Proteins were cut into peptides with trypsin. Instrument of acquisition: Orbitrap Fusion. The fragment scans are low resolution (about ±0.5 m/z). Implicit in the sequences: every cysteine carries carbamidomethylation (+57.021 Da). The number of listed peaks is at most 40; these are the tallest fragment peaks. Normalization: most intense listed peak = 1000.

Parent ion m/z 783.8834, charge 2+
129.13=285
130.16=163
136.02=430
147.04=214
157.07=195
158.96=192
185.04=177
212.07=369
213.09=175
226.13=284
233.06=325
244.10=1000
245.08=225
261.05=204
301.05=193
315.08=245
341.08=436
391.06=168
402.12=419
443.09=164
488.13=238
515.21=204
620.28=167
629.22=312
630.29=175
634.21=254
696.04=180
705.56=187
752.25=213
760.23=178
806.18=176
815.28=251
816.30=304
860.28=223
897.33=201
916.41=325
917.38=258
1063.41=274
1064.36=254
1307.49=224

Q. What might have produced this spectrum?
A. YPNEFTWNLSAPK - 0.99

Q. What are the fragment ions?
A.
y1 147.04
imm W 158.96
y2-H2O 226.13
a2 233.06
y2 244.10
b2 261.05
y3 315.08
y4 402.12
y5 515.21
y6 629.22
b5-NH3 634.21
b6 752.25
y7 815.28
y8 916.41
y9 1063.41

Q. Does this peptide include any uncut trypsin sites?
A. No site was missed.

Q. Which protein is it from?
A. GUN4-like (Tery_3036, Q10ZY7), residues 202 to 214.

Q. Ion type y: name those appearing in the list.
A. y1, y2, y3, y4, y5, y6, y7, y8 and y9.

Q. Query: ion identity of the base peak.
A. The ion at m/z 244.10 is y2, corresponding to the last 2 residues (PK), charge 1+.